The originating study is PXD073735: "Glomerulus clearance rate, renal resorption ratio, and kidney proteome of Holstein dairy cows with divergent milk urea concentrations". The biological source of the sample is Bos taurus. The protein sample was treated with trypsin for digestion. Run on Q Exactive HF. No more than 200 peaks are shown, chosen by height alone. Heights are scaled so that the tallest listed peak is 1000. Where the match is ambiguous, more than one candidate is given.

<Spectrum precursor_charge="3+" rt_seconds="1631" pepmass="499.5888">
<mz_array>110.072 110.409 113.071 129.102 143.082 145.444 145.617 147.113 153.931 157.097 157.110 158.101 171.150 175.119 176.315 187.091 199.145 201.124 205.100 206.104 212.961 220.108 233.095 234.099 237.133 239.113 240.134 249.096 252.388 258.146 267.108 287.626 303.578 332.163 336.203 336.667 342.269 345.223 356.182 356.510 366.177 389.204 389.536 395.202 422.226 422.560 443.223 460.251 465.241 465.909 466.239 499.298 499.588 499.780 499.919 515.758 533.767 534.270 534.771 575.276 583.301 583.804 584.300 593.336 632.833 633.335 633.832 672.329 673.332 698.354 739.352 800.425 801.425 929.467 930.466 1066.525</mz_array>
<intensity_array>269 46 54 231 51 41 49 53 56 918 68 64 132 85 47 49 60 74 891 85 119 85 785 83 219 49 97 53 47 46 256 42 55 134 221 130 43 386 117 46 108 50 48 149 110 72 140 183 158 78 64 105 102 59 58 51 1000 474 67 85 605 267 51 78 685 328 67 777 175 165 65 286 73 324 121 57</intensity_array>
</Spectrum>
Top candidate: TMVVHEKPDDLGR
P(correct): 99%
Other possibilities: none close
Modifications: none; Chemical formula: C63H105N19O21S; Error: -0.5 ppm; Backbone bonds with an ion: 11 of 12; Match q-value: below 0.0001; Order not shown by the fragments: L11-G12
Annotated peaks: 110.072: imm(H), 157.110: y1-H2O, 171.150: internal VV-CO, 175.119: y1, 199.145: internal VV, 205.100: a2, 206.104: a2+i, 233.095: b2, 234.099: b2+i, 237.133: internal VH, 239.113: internal HE-CO, 240.134: internal EK-H2O, 249.096: internal HE-H2O, 258.146: internal EK, 267.108: internal HE, 332.163: b3, 336.203: internal VVH, 336.667: y6²⁺, 345.223: y3, 366.177: internal VHE, 389.204: y10³⁺, 389.536: y10³⁺+i, 395.202: internal HEK, 422.226: y11³⁺, 422.560: y11³⁺+i, 443.223: y4-NH3, 460.251: y4, 465.241: y8²⁺, 465.909: y12³⁺, 466.239: y12³⁺+i, 499.588: parent³⁺, 499.919: parent³⁺+i, 533.767: y9²⁺, 534.270: y9²⁺+i, 534.771: y9²⁺+2i, 575.276: y5, 583.301: y10²⁺, 583.804: y10²⁺+i, 632.833: y11²⁺, 633.335: y11²⁺+i, 633.832: y11²⁺+2i, 672.329: y6, 673.332: y6+i, 698.354: y12²⁺, 800.425: y7, 801.425: y7+i, 929.467: y8, 930.466: y8+i, 1066.525: y9